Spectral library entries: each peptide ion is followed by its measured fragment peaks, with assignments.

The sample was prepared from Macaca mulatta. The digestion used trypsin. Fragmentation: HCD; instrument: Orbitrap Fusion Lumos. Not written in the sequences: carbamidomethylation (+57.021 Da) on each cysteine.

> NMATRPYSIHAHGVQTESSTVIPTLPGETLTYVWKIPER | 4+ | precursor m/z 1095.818
1) 173.128 11
2) 178.213 63
3) 181.097 13 <PT-H2O internal>
4) 199.107 12 <PT internal>
5) 284.126 12 <PGE internal>
6) 294.181 17
7) 401.215 42 <y3>
8) 514.298 17 <y4>
9) 642.395 11 <y5>
10) 711.673 20
11) 717.671 13
12) 718.855 11 <b13^2>
13) 719.346 10
14) 751.036 15
15) 768.882 10
16) 828.472 31 <y6>
17) 832.420 11 <b15^2>
18) 844.955 47 <y14^2>
19) 845.460 53 <y14^2 M+1>
20) 902.003 14
21) 927.546 21 <y7>
22) 947.460 16 <b17^2>
23) 990.971 10 <b18^2>
24) 1000.536 13 <y17^2>
25) 1001.043 22 <y17^2 M+1>
26) 1010.458 16
27) 1034.508 13 <b9>
28) 1076.011 40 <b20-H2O^2>
29) 1085.009 14 <b20^2>
30) 1085.513 30 <b20^2 M+1>
31) 1090.600 20 <y8>
32) 1091.587 18
33) 1091.825 10
34) 1092.067 17
35) 1112.536 15
36) 1120.552 20
37) 1125.543 34 <b21-H2O^2>
38) 1134.546 71 <b21^2>
39) 1148.566 10
40) 1149.062 26
41) 1171.576 13 <b10>
42) 1177.094 10
43) 1182.568 12 <b22-NH3^2>
44) 1191.089 93 <b22^2>
45) 1193.629 12
46) 1242.108 16
47) 1281.137 10 <b24-H2O^2>
48) 1281.623 12 <b24-NH3^2>
49) 1285.119 10
50) 1285.600 19
51) 1290.652 20
52) 1304.728 10 <y10>
53) 1337.690 11 <b25-H2O^2>
54) 1346.686 17 <b25^2>
55) 1365.621 13
56) 1379.670 13 <b12>
57) 1405.768 15 <y11>
58) 1406.788 15
59) 1409.146 11
60) 1444.635 17
61) 1445.643 22
62) 1582.703 11
63) 1592.849 10
64) 1688.902 100 <y14>
P(correct): 0.99

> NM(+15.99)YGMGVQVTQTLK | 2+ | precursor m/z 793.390
1) 136.076 46 <Imm-Y>
2) 162.026 8
3) 170.093 19
4) 172.623 10
5) 178.217 100
6) 181.061 35
7) 182.067 16
8) 202.010 10
9) 234.224 11
10) 245.059 13 <b2-NH3>
11) 253.135 9
12) 262.086 98 <b2>
13) 482.172 19 <b4>
14) 590.354 24 <y5>
15) 609.241 13
16) 688.737 15
17) 689.413 16 <y6>
18) 817.472 24 <y7>
19) 973.566 56 <y9>
20) 1104.625 16 <y10>
21) 1161.627 66 <y11>
22) 1324.700 50 <y12>
P(correct): 0.99

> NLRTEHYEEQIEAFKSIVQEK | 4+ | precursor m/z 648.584
1) 173.129 8 <SI-CO internal>
2) 178.198 11
3) 178.217 42
4) 200.140 6 <a2>
5) 201.124 6 <SI internal>
6) 240.135 6
7) 258.110 9 <EQ internal>
8) 258.146 11 <y2-H2O>
9) 265.120 6 <YE-CO internal>
10) 276.158 11 <y2>
11) 293.113 8 <YE internal>
12) 362.200 39
13) 376.197 56 <b6^2>
14) 386.204 8 <y3-H2O>
15) 387.194 11
16) 404.215 11 <y3>
17) 416.253 15 <y7^2>
18) 443.731 13
19) 457.729 17 <b7^2>
20) 489.786 8 <y8^2>
21) 503.285 25 <y4>
22) 522.250 27 <b8^2>
23) 525.305 20 <y9^2>
24) 586.773 35 <b9^2>
25) 589.827 7 <y10^2>
26) 595.287 15
27) 614.328 41 <b5>
28) 616.365 19 <y5>
29) 622.823 8
30) 636.803 13
31) 640.327 11
32) 644.082 15 <precursor-H2O^4>
33) 644.332 47 <precursor-NH3^4>
34) 644.580 33 <precursor-NH3^4 M+1>
35) 646.375 7 <y11^2>
36) 650.801 90 <b10^2>
37) 653.653 9
38) 659.658 8
39) 687.355 6
40) 688.018 6
41) 693.346 6
42) 703.401 100 <y6>
43) 705.397 10
44) 707.344 45 <b11^2>
45) 722.369 6
46) 751.387 61 <b6>
47) 763.356 8 <b12-NH3^2>
48) 766.414 9 <y13-NH3^2>
49) 771.865 60 <b12^2>
50) 774.920 27 <y13^2>
51) 798.873 9 <b13-NH3^2>
52) 807.384 62 <b13^2>
53) 830.443 7 <y14-H2O^2>
54) 831.493 33 <y7>
55) 839.438 31 <y14^2>
56) 880.919 13 <b14^2>
57) 914.452 8 <b7>
58) 920.970 25 <y15^2>
59) 921.473 33 <y15^2 M+1>
60) 978.559 17 <y8>
61) 1049.601 17 <y9>
62) 1064.479 7
63) 1172.542 10 <b9>
64) 1178.641 15 <y10>
P(correct): 0.99

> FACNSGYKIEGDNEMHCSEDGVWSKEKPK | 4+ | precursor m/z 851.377
1) 159.092 72 <Imm-W>
2) 178.200 28
3) 178.220 59
4) 186.076 26
5) 191.118 100 <a2>
6) 204.087 23
7) 213.088 21
8) 216.135 16 <SK internal>
9) 219.113 51 <b2>
10) 226.156 29 <y2-H2O>
11) 244.166 96 <y2>
12) 275.083 18 <CN internal>
13) 290.088 38
14) 301.131 66
15) 372.264 23 <y3>
16) 379.146 27 <b3>
17) 414.215 48
18) 421.211 24
19) 438.236 52
20) 451.762 35 <y7^2>
21) 501.304 22 <y4>
22) 529.805 23 <y9^2>
23) 542.276 27
24) 551.322 41
25) 629.403 25 <y5>
26) 659.352 17
27) 705.341 17
28) 716.433 61 <y6>
29) 775.376 27 <y13^2>
30) 792.848 18
31) 793.359 17
32) 796.853 20 <y27^4>
33) 797.108 36 <y27^4 M+1>
34) 797.358 32 <y27^4 M+2>
35) 802.055 65
36) 834.419 49
37) 835.411 17
38) 843.901 25 <y14^2>
39) 847.129 28 <precursor-NH3^4>
40) 847.376 33 <precursor-NH3^4 M+1>
41) 847.631 36 <precursor-NH3^4 M+2>
42) 869.751 23
43) 902.515 63 <y7>
44) 909.421 31 <y15^2>
45) 928.439 44
46) 970.786 19 <y25^3>
47) 1003.441 17
48) 1008.795 27 <y26^3>
49) 1056.468 24
50) 1058.605 35 <y9>
51) 1062.144 27 <y27^3>
52) 1062.470 72 <y27^3 M+1>
53) 1085.818 25 <y28^3>
54) 1116.994 25 <y19^2>
55) 1172.989 20 <y20-NH3^2>
56) 1173.460 17
57) 1181.515 32 <y20^2>
58) 1201.478 24 <b21^2>
59) 1201.971 39 <b21^2 M+1>
60) 1202.542 35
61) 1203.073 50
62) 1238.034 29
63) 1251.002 23 <b22^2>
64) 1251.506 39 <b22^2 M+1>
P(correct): 0.99

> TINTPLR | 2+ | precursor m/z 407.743
1) 87.055 1 <Imm-N>
2) 101.071 5
3) 129.102 4
4) 142.123 4
5) 143.118 3
6) 169.134 2
7) 175.119 8 <y1>
8) 178.204 3
9) 178.223 2
10) 187.144 100 <a2>
11) 188.103 1 <NT-CO internal>
12) 211.144 2 <PL internal>
13) 215.139 9 <b2>
14) 216.098 2 <NT internal>
15) 288.130 5
16) 288.203 2 <y2>
17) 294.131 2
18) 297.136 5
19) 303.135 2
20) 368.230 9 <y3-NH3>
21) 385.256 12 <y3>
22) 442.281 2
23) 486.304 9 <y4>
24) 556.320 4
25) 565.310 2
26) 582.336 9 <y5-H2O>
27) 583.324 11 <y5-NH3>
28) 600.347 88 <y5>
29) 647.341 2
30) 648.338 2
31) 696.405 1 <y6-NH3>
32) 713.430 3 <y6>
33) 747.406 1
34) 788.923 1
35) 814.982 1
P(correct): 0.99

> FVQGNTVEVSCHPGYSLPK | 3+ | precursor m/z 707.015
1) 178.214 15
2) 186.087 5 <QG internal>
3) 201.124 3 <TV internal>
4) 219.150 100 <a2>
5) 226.155 10 <y2-H2O>
6) 228.135 5 <VQ internal>
7) 244.166 57 <y2>
8) 247.145 21 <b2>
9) 255.110 6 <GNT-H2O internal>
10) 273.120 6 <GNT internal>
11) 283.105 4
12) 300.131 4 <QGN internal>
13) 354.179 4
14) 366.142 10
15) 375.204 7 <b3>
16) 383.168 3
17) 384.153 12
18) 437.217 5
19) 438.203 6
20) 444.281 5 <y4>
21) 465.211 8
22) 482.230 10
23) 483.222 8
24) 484.211 4
25) 518.262 4 <PGYSL internal>
26) 573.276 7 <y10^2>
27) 594.327 4
28) 612.268 5
29) 613.281 5
30) 618.967 9
31) 619.301 12
32) 622.809 8 <y11^2>
33) 664.373 4 <y6>
34) 678.328 5 <y12-H2O^2>
35) 678.828 6 <y12-H2O^2 M+1>
36) 687.332 14 <y12^2>
37) 711.339 4
38) 736.866 7 <y13^2>
39) 737.369 8 <y13^2 M+1>
40) 761.421 46 <y7>
41) 787.387 6 <y14^2>
42) 787.891 6 <y14^2 M+1>
43) 845.416 4
44) 864.413 5 <y16-NH3^2>
45) 872.922 16 <y16^2>
46) 884.373 4
47) 898.479 12 <y8>
48) 919.931 6
49) 927.945 8 <y17-H2O^2>
50) 928.441 19 <y17-NH3^2>
51) 936.951 8 <y17^2>
52) 957.419 5
53) 984.430 5
54) 1058.509 7 <y9>
55) 1095.471 4
56) 1112.489 6
57) 1130.497 6
58) 1145.542 32 <y10>
59) 1244.612 18 <y11>
60) 1373.656 26 <y12>
61) 1472.719 6 <y13>
62) 1501.662 4
63) 1502.684 4
64) 1612.719 5
P(correct): 0.99